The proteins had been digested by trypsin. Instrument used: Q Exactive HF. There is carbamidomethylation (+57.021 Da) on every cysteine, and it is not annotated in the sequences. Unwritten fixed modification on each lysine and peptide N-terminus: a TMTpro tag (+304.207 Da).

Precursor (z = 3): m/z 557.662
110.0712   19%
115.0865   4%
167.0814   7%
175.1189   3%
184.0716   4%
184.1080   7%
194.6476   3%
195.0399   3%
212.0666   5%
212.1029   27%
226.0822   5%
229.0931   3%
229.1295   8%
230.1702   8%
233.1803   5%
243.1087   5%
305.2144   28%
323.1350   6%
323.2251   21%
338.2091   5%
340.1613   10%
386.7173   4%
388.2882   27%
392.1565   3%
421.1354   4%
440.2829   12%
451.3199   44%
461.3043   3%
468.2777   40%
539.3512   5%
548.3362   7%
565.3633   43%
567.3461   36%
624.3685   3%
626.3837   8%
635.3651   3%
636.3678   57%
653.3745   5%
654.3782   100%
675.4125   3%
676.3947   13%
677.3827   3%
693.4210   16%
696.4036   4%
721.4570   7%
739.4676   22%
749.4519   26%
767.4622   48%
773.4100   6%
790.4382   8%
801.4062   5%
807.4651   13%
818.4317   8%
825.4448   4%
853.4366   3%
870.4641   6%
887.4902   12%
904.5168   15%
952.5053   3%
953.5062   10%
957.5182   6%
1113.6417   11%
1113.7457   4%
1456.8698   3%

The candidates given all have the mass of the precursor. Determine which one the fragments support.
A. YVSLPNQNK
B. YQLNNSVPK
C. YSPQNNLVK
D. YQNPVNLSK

Candidate A, YVSLPNQNK.

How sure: high, 99%
Matched peaks: 184.1080 int(PN-CO), 212.1029 int(PN), 243.1087 int(NQ), 305.2144 intact tag, 340.1613 int(PNQ), 440.2829 a1, 451.3199 y1, 468.2777 b1, 539.3512 a2, 548.3362 y2-NH3, 565.3633 y2, 567.3461 b2, 626.3837 a3, 636.3678 b3-H2O, 654.3782 b3, 675.4125 y3-H2O, 676.3947 y3-NH3, 693.4210 y3, 739.4676 a4, 749.4519 b4-H2O, 767.4622 b4, 790.4382 y4-NH3, 807.4651 y4, 887.4902 y5-NH3, 904.5168 y5